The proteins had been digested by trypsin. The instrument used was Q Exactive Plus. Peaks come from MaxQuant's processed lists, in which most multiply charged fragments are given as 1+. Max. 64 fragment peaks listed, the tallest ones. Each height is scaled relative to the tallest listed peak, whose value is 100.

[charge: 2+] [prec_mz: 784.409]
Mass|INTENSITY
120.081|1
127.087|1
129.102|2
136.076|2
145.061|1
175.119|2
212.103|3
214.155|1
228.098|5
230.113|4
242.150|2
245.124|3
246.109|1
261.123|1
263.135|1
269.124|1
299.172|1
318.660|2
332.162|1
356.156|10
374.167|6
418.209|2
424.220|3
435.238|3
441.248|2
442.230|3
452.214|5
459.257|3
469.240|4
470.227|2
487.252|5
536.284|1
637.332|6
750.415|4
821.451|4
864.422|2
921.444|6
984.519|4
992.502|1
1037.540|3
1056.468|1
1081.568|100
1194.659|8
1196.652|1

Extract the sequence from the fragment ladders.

Precursor record: m/z 784.409 | charge 2+ | neutral mass 1566.803 Da.

y series, read from the C-terminus, beginning at water plus a proton (19.018):
y1 175.119: +156.101 = R
y3 435.238: +260.119 = a gap (could be L/I + M(+15.99), or P + Y, in either order)
y4 536.284: +101.046 = T
y5 637.332: +101.048 = T
y6 750.415: +113.083 = L/I
y7 821.451: +71.036 = A
y8 984.519: +163.068 = Y
y9 1081.568: +97.049 = P
y10 1194.659: +113.091 = L/I
Subtract the last y ion from the whole peptide (MH+): 373.15 = an unresolved gap

b ladder from the N-terminus, baseline proton = 1.007:
b2 145.061: +144.054 = a gap (could be G + S, in either order)
b3 246.109: +101.048 = T
b4 374.167: +128.058 = Q
b5 487.252: +113.085 = L/I

From these steps alone: [gap 144.054]TQLPYALTT[gap 260.119]R. Each L may be isoleucine.

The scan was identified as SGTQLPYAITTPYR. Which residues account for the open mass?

144.054 Da is SG, whose residues add up to 144.053.
260.119 Da is PY, whose residues add up to 260.116.
Peptide mass: 1566.804 Da (calculated).

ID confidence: confident, 99%
What each peak is:
- 136.076: Y immonium
- 145.061: b(2)
- 175.119: y(1)
- 212.103: int. TQ-H2O
- 214.155: int. QL-CO
- 228.098: b(3)-H2O
- 230.113: int. TQ
- 242.150: int. QL
- 246.109: b(3)
- 261.123: int. PY
- 332.162: int. PYA
- 356.156: b(4)-H2O
- 374.167: b(4)
- 418.209: y(3)-NH3
- 435.238: y(3)
- 459.257: a(5)
- 469.240: b(5)-H2O
- 470.227: b(5)-NH3
- 487.252: b(5)
- 536.284: y(4)
- 637.332: y(5)
- 750.415: y(6)
- 821.451: y(7)
- 984.519: y(8)
- 1081.568: y(9)
- 1194.659: y(10)